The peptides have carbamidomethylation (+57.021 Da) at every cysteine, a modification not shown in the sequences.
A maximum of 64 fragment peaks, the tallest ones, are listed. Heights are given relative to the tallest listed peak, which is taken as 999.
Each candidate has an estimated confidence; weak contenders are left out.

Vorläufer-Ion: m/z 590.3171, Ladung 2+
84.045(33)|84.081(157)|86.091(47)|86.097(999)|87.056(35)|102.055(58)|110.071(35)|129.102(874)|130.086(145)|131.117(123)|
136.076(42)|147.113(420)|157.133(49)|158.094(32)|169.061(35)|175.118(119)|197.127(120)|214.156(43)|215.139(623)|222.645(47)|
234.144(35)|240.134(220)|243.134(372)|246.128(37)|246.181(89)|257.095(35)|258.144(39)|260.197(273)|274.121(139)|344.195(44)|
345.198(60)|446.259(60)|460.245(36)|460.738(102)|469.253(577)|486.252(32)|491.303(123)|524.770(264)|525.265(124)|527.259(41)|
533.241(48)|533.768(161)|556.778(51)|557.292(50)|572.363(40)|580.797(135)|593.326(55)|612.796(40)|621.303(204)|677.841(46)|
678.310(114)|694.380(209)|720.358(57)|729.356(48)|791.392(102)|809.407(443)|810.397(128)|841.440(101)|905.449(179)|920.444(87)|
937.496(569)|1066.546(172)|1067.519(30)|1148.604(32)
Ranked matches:
1) IEKDTFGELK, 99%
PTMs: none
Elemental formula: C53H86N12O18
Calculated mass: 1178.6183 Da
Precursor error: +1.1 ppm
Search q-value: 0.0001
Source protein: fumarate hydratase (PSYICH_LOCUS5614, A0A9P0GC51)
Position in protein: 43-52
Taxon: Psylliodes chrysocephalus
Neutral mass: 1178.620 Da
Peak identities: 147.113 [y1] | 260.197 [y2] | 446.259 [y4] | 593.326 [y5] | 694.380 [y6] | 809.407 [y7] | 937.496 [y8] | 469.253 [y8(2+)] | 1066.546 [y9] | 533.768 [y9(2+)] | 243.134 [b2] | 486.252 [b4] | 791.392 [b7] | 920.444 [b8] | 129.102 [y1-18] | 130.086 [y1-17] | 460.245 [y8-18(2+)] | 460.738 [y8-17(2+)] | 524.770 [y9-18(2+)] | 525.265 [y9-17(2+)] | 215.139 [a2] | 240.134 [int. EK-18] | 258.144 [int. EK] | 84.045 [E-18 immonium] | 84.081 [K-17 immonium] | 86.097 [L/I immonium] | 102.055 [E immonium]

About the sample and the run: Taxon: Psylliodes chrysocephalus. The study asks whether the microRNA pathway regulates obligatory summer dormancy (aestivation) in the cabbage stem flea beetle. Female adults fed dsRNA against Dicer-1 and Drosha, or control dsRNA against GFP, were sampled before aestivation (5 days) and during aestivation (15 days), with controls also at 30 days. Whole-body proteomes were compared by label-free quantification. The sample: material: whole body, adult females (pool of 4). The proteins underwent trypsin digestion. The peptide ions were fragmented by HCD; the mass spectrometer was Q Exactive.